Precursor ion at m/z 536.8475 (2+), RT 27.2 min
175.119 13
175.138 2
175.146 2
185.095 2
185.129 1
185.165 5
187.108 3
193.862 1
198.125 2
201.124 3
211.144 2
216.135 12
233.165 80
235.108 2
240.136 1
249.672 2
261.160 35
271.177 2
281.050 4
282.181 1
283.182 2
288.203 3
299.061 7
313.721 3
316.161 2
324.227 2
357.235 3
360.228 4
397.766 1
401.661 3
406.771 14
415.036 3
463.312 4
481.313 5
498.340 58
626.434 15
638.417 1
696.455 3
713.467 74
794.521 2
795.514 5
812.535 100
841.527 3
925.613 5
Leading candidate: FIVSKPILR
Confidence in the match: secure, 99%
Formula: C52H89N13O11
Precursor error: -0.0 ppm
Intensity explained: 91%
Bonds covered: 7 of 8
Termini: one end was not made by the enzyme
Order taken from the database: P6-I7
Fragment matches:
175.119 13 y1
175.138 2 ?
175.146 2 ?
185.095 2 ?
185.129 1 ?
185.165 5 ?
187.108 3 VS internal
193.862 1 ?
198.125 2 SK-18 internal
201.124 3 ?
211.144 2 PI internal
216.135 12 SK internal
233.165 80 a2
235.108 2 ?
240.136 1 ?
249.672 2 y4^2
261.160 35 b2
271.177 2 y2-17
281.050 4 ?
282.181 1 ?
283.182 2 ?
288.203 3 y2
299.061 7 ?
313.721 3 y5^2
316.161 2 ?
324.227 2 PIL internal
357.235 3 y6^2
360.228 4 b3
397.766 1 y7-18^2
401.661 3 ?
406.771 14 y7^2
415.036 3 ?
463.312 4 y8^2
481.313 5 y4-17
498.340 58 y4
626.434 15 y5
638.417 1 ?
696.455 3 ?
713.467 74 y6
794.521 2 y7-18
795.514 5 y7-17
812.535 100 y7
841.527 3 ?
925.613 5 y8

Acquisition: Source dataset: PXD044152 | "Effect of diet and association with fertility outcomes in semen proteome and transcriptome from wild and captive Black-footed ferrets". The sample derives from Mustela nigripes. Semen from wild and captive black-footed ferrets kept on different diets (wild prairie dog diet, control horsemeat diet, vitamin E supplemented diet, carcass diet) was profiled by proteomics and transcriptomics to explore links between diet, captivity and fertility. For proteomics, semen from animals of the same diet group was pooled because protein amounts were small. Sample conditions: material: semen (pooled by diet group); method: C18 nanoLC 60 min, Orbitrap Exploris 480, data-dependent acquisition. Enzyme used for proteolysis: trypsin.